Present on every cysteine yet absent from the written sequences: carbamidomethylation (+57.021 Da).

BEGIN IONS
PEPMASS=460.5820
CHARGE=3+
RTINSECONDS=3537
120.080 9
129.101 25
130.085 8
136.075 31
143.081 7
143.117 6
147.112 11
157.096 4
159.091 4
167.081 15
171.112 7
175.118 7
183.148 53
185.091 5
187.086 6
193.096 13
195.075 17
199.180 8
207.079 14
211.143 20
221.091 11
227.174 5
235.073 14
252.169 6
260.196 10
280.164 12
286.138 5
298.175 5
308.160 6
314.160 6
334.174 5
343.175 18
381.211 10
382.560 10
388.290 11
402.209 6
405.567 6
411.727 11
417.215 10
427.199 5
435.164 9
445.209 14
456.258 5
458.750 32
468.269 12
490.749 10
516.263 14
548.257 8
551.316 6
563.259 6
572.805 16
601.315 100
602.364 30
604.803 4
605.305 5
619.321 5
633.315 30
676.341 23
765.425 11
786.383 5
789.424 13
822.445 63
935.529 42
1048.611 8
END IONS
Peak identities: nothing assigned
ID: not identified

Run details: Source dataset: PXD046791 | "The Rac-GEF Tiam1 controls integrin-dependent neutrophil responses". Source organism: Mus musculus. Sample conditions: material: neutrophils; treatment: fMLP; bait GST-Rac1-G15A; extract: GST-Rac1-G15A pull-down, high-pH reversed-phase fractions. Protease used: trypsin. The mass spectrometer used was Orbitrap Fusion Lumos, with HCD as the fragmentation method.